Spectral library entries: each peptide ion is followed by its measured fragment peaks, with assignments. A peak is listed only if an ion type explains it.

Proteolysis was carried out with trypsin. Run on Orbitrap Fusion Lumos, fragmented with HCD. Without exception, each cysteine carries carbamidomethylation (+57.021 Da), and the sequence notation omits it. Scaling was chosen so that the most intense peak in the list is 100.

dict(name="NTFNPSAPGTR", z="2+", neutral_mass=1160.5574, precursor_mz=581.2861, x=np.array([120.081,175.120,188.104,198.088,216.099,343.187,345.158,363.168,430.243,685.365,799.409,946.481]), intensity=np.array([39,32,22,10,32,14,13,12,24,100,38,29]), label=["imm. F","y1","a2","b2-H2O","b2","y7 2+","b3-H2O","b3","y4","y7","y8","y9"])
Chance of being right: 99%

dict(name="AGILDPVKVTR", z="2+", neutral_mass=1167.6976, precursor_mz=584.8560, x=np.array([84.081,86.097,175.120,214.156,242.151,327.241,342.204,350.231,355.236,407.745,464.287,470.263,503.333,520.829,549.340,699.454,814.481,927.565]), intensity=np.array([8,100,18,7,36,7,7,26,8,15,28,15,7,11,11,97,42,19]), label=["imm. K-NH3","imm. L/I","y1","a3","b3","a4","internal ILD","y6 2+","b4","y7 2+","y8 2+","b5","y4","y9 2+","y10 2+","y6","y7","y8"])
Chance of being right: 99%

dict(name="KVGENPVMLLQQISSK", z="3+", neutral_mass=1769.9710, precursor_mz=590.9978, x=np.array([104.053,129.103,130.087,147.113,169.134,173.129,197.129,199.181,201.124,227.176,234.146,242.151,313.170,321.178,362.704,434.263,511.253,528.280,562.321,625.332,672.370,673.355,690.380,724.401,803.464,855.442,916.548,968.526,1047.589]), intensity=np.array([10,38,8,16,12,60,10,19,35,12,17,10,9,26,12,13,17,100,21,8,8,18,52,37,49,38,29,31,66]), label=["imm. M","y1-H2O","y1-NH3","y1","internal PV-CO","internal IS-CO","internal PV","internal LL-CO","internal IS","internal LL","y2","internal LQ","b6 2+","y3","b7 2+","y4","b5-NH3","b5","y5","b6","y6-H2O","y6-NH3","y6","b7","y7","b8","y8","b9","y9"])
Chance of being right: 99%